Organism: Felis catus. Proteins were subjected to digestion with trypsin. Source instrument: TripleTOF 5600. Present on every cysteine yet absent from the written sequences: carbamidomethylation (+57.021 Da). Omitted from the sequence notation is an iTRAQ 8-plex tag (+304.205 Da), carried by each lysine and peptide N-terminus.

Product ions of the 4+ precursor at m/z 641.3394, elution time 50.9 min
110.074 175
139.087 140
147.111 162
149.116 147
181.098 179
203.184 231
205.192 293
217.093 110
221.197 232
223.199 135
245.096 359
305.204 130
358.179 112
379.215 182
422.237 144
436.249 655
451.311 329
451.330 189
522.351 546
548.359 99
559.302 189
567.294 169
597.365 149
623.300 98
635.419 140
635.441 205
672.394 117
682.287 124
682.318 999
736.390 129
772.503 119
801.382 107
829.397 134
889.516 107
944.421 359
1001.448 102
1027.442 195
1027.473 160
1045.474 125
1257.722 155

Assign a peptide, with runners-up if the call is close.
MMDFDTFLPM(+15.99)LQHIAK
Est. probability: 99%

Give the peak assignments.
| m/z | ion |
|---|---|
| 110.07 | imm. H |
| 245.10 | int(PM(+15.99)) |
| 358.18 | int(LPM(+15.99)) |
| 436.25 | b_1 |
| 451.31 | y_1 |
| 522.35 | y_2 |
| 567.29 | b_2 |
| 623.30 | int(PM(+15.99)LQH) |
| 635.44 | y_3 |
| 682.32 | b_3 |
| 772.50 | y_4 |
| 829.40 | b_4 |
| 944.42 | b_5 |
| 1027.44 | b_6-18 |
| 1045.47 | b_6 |
| 1257.72 | y_8 |

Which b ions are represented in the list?
b1, b2, b3, b4, b5 and b6.